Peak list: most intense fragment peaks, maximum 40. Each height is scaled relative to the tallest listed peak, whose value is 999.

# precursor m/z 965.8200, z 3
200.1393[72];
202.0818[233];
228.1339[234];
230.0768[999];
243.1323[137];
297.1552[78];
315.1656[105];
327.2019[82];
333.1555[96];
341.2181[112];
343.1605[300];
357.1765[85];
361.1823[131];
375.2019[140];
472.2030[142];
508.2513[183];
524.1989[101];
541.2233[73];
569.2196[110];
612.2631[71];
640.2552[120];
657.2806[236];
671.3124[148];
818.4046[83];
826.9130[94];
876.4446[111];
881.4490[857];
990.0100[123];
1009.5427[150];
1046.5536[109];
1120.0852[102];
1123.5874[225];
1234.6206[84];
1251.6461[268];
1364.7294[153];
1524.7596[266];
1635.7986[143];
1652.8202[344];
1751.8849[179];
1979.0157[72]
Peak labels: 361.1823 = y3, 508.2513 = y4, 671.3124 = y5, 881.4490 = y7, 1009.5427 = y8, 1123.5874 = y9, 1251.6461 = y10, 1364.7294 = y11, 1524.7596 = y12, 1652.8202 = y13, 826.9130 = y13^2+, 1751.8849 = y14, 876.4446 = y14^2+, 1979.0157 = y16, 990.0100 = y16^2+, 1046.5536 = y17^2+, 1120.0852 = y18^2+, 230.0768 = b2, 343.1605 = b3, 472.2030 = b4, 657.2806 = b6, 1234.6206 = y10-NH3, 1635.7986 = y13-NH3, 818.4046 = y13-NH3^2+, 569.2196 = b5-NH3, 640.2552 = b6-NH3, 202.0818 = a2, 315.1656 = a3, 200.1393 = int LN-CO, 228.1339 = int LN, 243.1323 = int LE, 327.2019 = int NLV, 333.1555 = int NAF, 341.2181 = int LNL, 357.1765 = int LEN, 375.2019 = int FLN
Possible identities:
1. (+57.02)-GDLENAFLNLVQC(+57.02)IQNKPLYFADR (medium)
Precursor neutral mass: 2894.438 Da

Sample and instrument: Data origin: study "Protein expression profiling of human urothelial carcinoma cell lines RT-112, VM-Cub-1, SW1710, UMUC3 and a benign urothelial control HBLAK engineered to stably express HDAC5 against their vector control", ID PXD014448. Sample origin: Homo sapiens. Experimental condition: strain: VM-CUB-1; material: cultured cells; genotype: empty vector control; health: urothelial carcinoma; medium: DMEM GlutaMAX with 10% fetal calf serum. Protease for the digest: trypsin. Instrument: Q Exactive, HCD.